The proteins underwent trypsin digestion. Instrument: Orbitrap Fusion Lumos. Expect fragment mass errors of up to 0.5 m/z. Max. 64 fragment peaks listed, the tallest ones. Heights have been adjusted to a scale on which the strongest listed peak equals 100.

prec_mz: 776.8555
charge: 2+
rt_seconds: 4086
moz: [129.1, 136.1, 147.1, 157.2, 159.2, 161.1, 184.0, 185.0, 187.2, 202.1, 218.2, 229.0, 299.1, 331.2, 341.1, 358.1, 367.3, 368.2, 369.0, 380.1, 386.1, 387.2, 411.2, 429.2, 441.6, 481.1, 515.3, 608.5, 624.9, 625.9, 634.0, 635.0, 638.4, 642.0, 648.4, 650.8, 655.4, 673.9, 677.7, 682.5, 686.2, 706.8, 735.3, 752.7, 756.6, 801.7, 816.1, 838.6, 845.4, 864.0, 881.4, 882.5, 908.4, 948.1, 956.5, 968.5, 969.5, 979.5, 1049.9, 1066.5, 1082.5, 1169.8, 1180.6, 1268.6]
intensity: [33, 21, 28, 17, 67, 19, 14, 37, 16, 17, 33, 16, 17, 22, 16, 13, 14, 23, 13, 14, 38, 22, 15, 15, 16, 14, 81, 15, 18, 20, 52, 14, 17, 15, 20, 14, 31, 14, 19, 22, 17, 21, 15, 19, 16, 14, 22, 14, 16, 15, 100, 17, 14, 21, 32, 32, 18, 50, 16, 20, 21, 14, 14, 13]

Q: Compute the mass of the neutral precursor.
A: 1551.696 Da, from (m/z − 1.00728) × 2.

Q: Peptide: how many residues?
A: Its length is 15 residues.

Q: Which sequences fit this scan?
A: TSPSNSPEAS(ph)PSLAK [98%]

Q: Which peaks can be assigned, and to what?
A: 129.1 (y1-H2O) | 147.1 (y1) | 161.1 (a2) | 218.2 (y2) | 331.2 (y3) | 515.3 (y5) | 634.0 (y13-H3PO4^2+) | 655.4 (y7-H3PO4) | 881.4 (y9-H3PO4) | 968.5 (y10-H3PO4) | 969.5 (y10-H3PO4 isotope) | 979.5 (y9) | 1066.5 (y10) | 1082.5 (y11-H3PO4) | 1180.6 (y11)